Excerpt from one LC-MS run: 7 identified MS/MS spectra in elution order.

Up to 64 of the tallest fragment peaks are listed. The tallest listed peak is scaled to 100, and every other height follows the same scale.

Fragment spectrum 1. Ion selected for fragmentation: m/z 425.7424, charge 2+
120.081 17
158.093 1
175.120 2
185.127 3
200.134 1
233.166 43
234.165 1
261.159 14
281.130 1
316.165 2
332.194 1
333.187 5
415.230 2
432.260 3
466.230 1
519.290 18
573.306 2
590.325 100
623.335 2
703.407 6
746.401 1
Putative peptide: FIASVGTR
Certainty: almost certain, 99%
Alternative assignments: none
Protein: type I protein arginine methyltransferase (LOC101496254, A0A1S2YQ84)
Fragment annotation:
y1	175.120
y3	333.187
y4	432.260
y5	519.290
y6	590.325
y7	703.407
b2	261.159
b3	332.194
y1-17	158.093
y3-17	316.165
y4-17	415.230
y6-17	573.306
a2	233.166
IA internal	185.127
imm(F)	120.081

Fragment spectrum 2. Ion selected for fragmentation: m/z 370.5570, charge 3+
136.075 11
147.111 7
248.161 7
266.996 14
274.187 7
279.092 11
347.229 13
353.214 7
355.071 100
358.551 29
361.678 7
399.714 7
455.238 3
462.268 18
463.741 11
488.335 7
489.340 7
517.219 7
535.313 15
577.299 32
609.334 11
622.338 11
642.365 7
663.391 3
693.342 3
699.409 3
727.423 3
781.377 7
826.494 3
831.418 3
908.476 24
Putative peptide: KFVLSSTVTK
Certainty: highly likely, 90%
Alternative assignments: none
Protein: acylaminoacyl-peptidase (LOC101502347, A0A1S2Y1R5)
Fragment annotation:
y1	147.111
y2	248.161
y3	347.229
y5	535.313
y6	622.338

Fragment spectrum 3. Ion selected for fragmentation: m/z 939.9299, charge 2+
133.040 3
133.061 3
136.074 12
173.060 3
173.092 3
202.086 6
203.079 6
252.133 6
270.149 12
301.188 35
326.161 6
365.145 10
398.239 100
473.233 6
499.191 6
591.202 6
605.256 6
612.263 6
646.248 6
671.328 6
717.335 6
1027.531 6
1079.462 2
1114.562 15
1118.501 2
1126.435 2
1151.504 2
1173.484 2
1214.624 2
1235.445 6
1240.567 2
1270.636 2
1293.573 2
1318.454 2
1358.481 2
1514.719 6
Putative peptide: NSYEDGVSGTTC(+57.02)PIPPGK
Certainty: highly likely, 90%
Alternative assignments: none
Protein: L-ascorbate oxidase homolog (LOC101510707, A0A1S2Y6I1)
Fragment annotation:
y3	301.188
y4	398.239
y10	1027.531
y11	1114.562
y13	1270.636
y15	1514.719
b2	202.086
b3	365.145
b5-18	591.202
PPG internal	252.133
imm(Y)	136.074

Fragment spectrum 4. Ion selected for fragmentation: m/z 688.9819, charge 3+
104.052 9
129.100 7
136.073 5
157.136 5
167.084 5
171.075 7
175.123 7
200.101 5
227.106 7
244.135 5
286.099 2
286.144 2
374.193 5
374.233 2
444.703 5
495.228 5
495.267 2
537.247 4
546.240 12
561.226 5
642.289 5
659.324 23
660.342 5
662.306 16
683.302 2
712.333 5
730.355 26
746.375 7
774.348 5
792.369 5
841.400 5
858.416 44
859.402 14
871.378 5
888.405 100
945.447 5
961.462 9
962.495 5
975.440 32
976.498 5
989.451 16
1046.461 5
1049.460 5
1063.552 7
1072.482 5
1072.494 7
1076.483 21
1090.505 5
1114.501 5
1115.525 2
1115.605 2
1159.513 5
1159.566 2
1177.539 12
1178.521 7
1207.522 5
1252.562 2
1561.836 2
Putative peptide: MREELAQMTSPEQETER
Certainty: almost certain, 99%
Alternative assignments: none
Protein: LOW QUALITY PROTEIN: eukaryotic translation initiation factor (LOC101492356, A0A1S2YP56)
Fragment annotation:
y5	662.306
y7	888.405
y7(2+)	444.703
y8	975.440
y9	1076.483
y10	1207.522
b4	546.240
b5	659.324
b6	730.355
b7	858.416
b8	989.451
b8(2+)	495.228
b9	1090.505
b10	1177.539
y7-17	871.378
b5-17	642.289
b6-18	712.333
b7-17	841.400
b9-18	1072.494
b9-17(2+)	537.247
b10-18	1159.513
a8	961.462
precursor-17(3+)	683.302
AQ internal	200.101
imm(M)	104.052

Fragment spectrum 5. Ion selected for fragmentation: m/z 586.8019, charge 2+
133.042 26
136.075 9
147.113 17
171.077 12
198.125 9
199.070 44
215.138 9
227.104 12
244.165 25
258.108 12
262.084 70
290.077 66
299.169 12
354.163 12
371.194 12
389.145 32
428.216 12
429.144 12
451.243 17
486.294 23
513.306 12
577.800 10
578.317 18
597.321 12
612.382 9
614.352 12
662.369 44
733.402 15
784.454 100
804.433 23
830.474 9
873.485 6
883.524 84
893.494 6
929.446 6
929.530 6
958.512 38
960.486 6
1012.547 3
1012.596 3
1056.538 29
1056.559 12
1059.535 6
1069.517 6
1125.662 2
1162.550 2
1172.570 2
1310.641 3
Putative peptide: C(+57.02)EVGIQELPK
Certainty: almost certain, 99%
Alternative assignments: none
Protein: Homoserine dehydrogenase (LOC101489205, A0A1S2YAM1)
Fragment annotation:
y1	147.113
y2	244.165
y4	486.294
y5	614.352
y7	784.454
y8	883.524
b2	290.077
b3	389.145
b8	929.446
y5-17	597.321
y5-17(2+)	299.169
a1	133.042
a2	262.084
precursor-18(2+)	577.800
QE internal	258.108
IQE internal	371.194
GIQE internal	428.216

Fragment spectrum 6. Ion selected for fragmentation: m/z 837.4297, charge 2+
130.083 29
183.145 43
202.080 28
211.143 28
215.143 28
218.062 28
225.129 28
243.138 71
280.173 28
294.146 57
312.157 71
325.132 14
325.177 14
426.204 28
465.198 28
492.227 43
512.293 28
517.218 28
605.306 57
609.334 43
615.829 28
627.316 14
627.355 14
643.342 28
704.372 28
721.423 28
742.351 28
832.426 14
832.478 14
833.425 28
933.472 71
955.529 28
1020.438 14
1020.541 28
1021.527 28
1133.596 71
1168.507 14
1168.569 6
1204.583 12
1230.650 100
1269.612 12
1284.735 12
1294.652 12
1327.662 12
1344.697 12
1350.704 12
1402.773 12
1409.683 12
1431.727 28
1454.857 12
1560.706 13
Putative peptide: EISNPLSTGAVLC(+57.02)GQK
Certainty: almost certain, 99%
Alternative assignments: none
Protein: Fruit protein pKIWI502 (LOC101499875, A0A1S2XZP0)
Fragment annotation:
y4	492.227
y5	605.306
y6	704.372
y8	832.426
y9	933.472
y11	1133.596
y12	1230.650
y12(2+)	615.829
y13	1344.697
y14	1431.727
b2	243.138
y13-17	1327.662
b3-18	312.157
b4-18	426.204
a2	215.143
SN internal	202.080
PL internal	211.143

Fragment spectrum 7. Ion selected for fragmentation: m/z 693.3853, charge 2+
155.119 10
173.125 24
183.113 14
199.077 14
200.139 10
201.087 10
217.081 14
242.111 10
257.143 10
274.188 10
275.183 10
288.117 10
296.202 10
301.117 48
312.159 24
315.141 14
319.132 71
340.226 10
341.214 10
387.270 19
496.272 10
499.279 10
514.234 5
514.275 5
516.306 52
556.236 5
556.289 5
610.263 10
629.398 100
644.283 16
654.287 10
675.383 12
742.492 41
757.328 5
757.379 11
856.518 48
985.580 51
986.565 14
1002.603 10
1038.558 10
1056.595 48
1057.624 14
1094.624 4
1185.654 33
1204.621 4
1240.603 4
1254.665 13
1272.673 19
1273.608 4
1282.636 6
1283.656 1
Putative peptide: LSEAENLLEIVR
Certainty: almost certain, 99%
Alternative assignments: none
Protein: Myosin-9 isoform X1 (LOC101513296, A0A3Q7YFX4)
Fragment annotation:
y2	274.188
y3	387.270
y4	516.306
y5	629.398
y6	742.492
y7	856.518
y8	985.580
y9	1056.595
y10	1185.654
y11	1272.673
b6	644.283
b7	757.379
y4-17	499.279
y11-18	1254.665
b2-18	183.113
b3-18	312.159
a2	173.125
EA internal	201.087
SE internal	217.081
SEA internal	288.117

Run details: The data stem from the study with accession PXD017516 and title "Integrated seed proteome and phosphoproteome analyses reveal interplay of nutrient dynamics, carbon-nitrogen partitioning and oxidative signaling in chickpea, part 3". This sample is of Cicer arietinum origin. Phosphoproteome study of chickpea seeds across three sequential developmental phases (nutrient synthesis, accumulation and utilization), spanning the photoheterotrophic developing seed to mature and germinating seeds. TiO2-enriched phosphopeptides from each phase were analysed in triplicate. The digest was prepared with trypsin. Mass spectrometer: TripleTOF 6600.